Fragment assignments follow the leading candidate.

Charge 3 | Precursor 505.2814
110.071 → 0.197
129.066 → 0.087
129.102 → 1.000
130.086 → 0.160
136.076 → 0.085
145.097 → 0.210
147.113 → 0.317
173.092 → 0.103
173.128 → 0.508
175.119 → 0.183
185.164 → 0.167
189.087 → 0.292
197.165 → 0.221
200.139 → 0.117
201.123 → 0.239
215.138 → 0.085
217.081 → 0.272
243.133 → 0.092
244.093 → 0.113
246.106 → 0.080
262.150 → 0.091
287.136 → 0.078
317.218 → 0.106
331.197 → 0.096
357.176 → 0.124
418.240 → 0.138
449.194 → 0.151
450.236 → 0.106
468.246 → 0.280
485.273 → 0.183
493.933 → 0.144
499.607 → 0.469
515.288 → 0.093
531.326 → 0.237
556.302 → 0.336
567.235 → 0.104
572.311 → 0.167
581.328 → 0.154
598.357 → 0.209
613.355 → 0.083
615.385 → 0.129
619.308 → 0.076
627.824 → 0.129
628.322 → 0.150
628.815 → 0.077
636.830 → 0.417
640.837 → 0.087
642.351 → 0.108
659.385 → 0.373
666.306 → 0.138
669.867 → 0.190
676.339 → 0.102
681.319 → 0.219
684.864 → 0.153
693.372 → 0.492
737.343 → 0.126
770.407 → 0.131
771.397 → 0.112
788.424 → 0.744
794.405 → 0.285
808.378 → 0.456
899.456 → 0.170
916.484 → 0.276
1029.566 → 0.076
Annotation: 147.113 y1, 418.240 y3, 531.326 y4, 659.385 y5, 788.424 y6, 916.484 y7, 1029.566 y8, 515.288 y8^2+, 572.311 y9^2+, 636.830 y10^2+, 693.372 y11^2+, 485.273 b4, 598.357 b5, 129.102 y1-H2O, 130.086 y1-NH3, 642.351 y5-NH3, 770.407 y6-H2O, 771.397 y6-NH3, 899.456 y7-NH3, 450.236 y7-NH3^2+, 627.824 y10-H2O^2+, 628.322 y10-NH3^2+, 684.864 y11-NH3^2+, 468.246 b4-NH3, 581.328 b5-NH3, 499.607 prec-NH3^3+, 215.138 int. IE-CO, 243.133 int. IE, 244.093 int. EN, 357.176 int. IEN
Interpretation: KIENLQEQLRDK, confident, 99%
Elemental formula: C64H112N20O22
Theoretical neutral mass: 1512.8260 Da
Mass error: -2.4 ppm
Intensity explained: 55%
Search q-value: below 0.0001
Residues whose order the peaks leave open: R10-D11

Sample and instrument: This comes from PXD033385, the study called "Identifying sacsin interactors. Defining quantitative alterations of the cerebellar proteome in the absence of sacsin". Organisms in this study: Homo sapiens and Mus musculus. Sample conditions: strain: C57BL/6; material: cerebellum; genotype: wild type; extract: whole tissue lysate (8 M urea); method: Orbitrap Exploris 480. Enzyme: trypsin. The peptide ions were fragmented by HCD.